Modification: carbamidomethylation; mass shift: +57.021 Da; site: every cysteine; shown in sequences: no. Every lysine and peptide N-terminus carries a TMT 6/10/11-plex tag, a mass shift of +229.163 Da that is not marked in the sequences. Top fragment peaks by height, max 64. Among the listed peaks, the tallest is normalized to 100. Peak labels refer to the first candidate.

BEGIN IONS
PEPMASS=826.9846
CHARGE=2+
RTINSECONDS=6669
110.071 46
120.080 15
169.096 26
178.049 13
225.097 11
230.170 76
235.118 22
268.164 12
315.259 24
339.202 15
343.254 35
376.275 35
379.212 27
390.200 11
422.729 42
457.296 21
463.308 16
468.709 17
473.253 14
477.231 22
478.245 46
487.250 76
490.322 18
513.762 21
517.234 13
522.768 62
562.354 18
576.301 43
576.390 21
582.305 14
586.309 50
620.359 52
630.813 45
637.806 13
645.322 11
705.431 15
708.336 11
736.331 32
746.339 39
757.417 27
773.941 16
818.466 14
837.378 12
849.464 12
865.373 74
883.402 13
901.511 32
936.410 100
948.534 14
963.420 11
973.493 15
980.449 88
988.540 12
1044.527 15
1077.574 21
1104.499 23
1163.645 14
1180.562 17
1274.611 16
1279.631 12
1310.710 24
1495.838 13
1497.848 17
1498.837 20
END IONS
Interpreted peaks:
* 376.275 = y1
* 463.308 = y2
* 576.390 = y3
* 705.431 = y4
* 1163.645 = y9
* 1310.710 = y10
* 343.254 = b1
* 490.322 = b2
* 849.464 = b6
* 948.534 = b7
* 1077.574 = b8
* 901.511 = y6-NH3
* 315.259 = a1
* 818.466 = parent-NH3^2
* 120.080 = imm. F
* 230.170 = intact tag
Likeliest peptide: IFSGTNVEISK - secure, 99%
Mods: only the fixed ones
Calculated monoisotopic mass: 1651.9551 Da
Mass error: -0.3 ppm
Matched intensity: 22%
Bonds covered: 7 of 10
Protein match: Platelet endothelial cell adhesion molecule (PECAM1, A0ABI7ZV61)
Taxon: Felis catus

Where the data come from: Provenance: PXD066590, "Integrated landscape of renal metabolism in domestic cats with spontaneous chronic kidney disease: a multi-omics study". The analysed material came from Felis catus. Sample details: material: kidney medulla. The digestion used trypsin. Data were collected on Orbitrap Fusion Lumos.